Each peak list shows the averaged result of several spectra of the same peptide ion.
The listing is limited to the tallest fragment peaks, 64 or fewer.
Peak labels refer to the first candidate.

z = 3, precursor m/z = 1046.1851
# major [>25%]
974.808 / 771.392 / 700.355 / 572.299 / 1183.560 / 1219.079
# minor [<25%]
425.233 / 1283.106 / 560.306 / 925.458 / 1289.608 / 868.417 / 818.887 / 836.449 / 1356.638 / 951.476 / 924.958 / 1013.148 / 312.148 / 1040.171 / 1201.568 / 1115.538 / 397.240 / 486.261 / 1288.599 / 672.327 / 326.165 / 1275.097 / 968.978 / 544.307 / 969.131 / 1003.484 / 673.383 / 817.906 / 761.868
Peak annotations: y5 560.306; y6 +I 673.383; y7 +Y 836.449; y8 +D 951.476; y10 +SY 1201.568; y11 +S 1288.599; y22(2+) 1183.560; y23(2+) +A 1219.079; y24(2+) +Q 1283.106; y25(2+) +F 1356.638; y27(3+) +PL 974.808; y28(3+) +D 1013.148; b3 +VDP 312.148; b4 +L 425.233; b5 +F 572.299; b6 +Q 700.355; b7 +A 771.392; b16(2+) 818.887; b17(2+) +V 868.417; b18(2+) +L 924.958; b20-NH3(2+) 1003.484; a4 397.240; a5 544.307; prec-H2O(3+) 1040.171; int DPL 326.165; int PLFQ 486.261; b18(2+) 13C 925.458
Suggested sequence: VDPLFQAPMGDGTHVAVLSSYDYISQGLR [90%]
Modified residues: none
Explained intensity: 90%
Backbone bonds with an ion: 15 of 28
Order not shown by the fragments: P8-A16, S20-Y21, S25-R29

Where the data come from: In terms of species, the sample is from Zea mays. Fragmentation method: CID.